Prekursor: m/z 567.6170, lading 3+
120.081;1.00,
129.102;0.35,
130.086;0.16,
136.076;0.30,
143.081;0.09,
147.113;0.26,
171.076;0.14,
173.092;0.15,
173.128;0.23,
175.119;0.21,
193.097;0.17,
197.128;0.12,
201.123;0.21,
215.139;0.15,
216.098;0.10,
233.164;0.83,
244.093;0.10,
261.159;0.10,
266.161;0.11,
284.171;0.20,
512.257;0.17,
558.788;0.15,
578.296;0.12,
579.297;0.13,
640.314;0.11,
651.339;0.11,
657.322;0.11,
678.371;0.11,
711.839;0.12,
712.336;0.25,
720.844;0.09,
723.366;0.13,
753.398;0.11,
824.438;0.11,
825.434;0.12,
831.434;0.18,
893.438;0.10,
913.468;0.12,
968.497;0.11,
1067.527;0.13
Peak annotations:
120.081  Imm-F
129.102  y1-H2O
130.086  y1-NH3
143.081  int. AA
147.113  y1
216.098  int. QD-CO
233.164  a2
244.093  int. QD
261.159  b2
266.161  y2-H2O
284.171  y2
711.839  y13-H2O++
712.336  y13-NH3++
720.844  y13++
831.434  y7
968.497  y8
Candidate: FIQDSAAHSFLAEHK
Confidence: fairly confident
Modified residues: none | Intensity explained: 54%

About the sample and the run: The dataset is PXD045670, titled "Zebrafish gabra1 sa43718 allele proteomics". Source species: Danio rerio. Sample details: material: whole brain homogenate. Digested with trypsin. The data come from Q Exactive.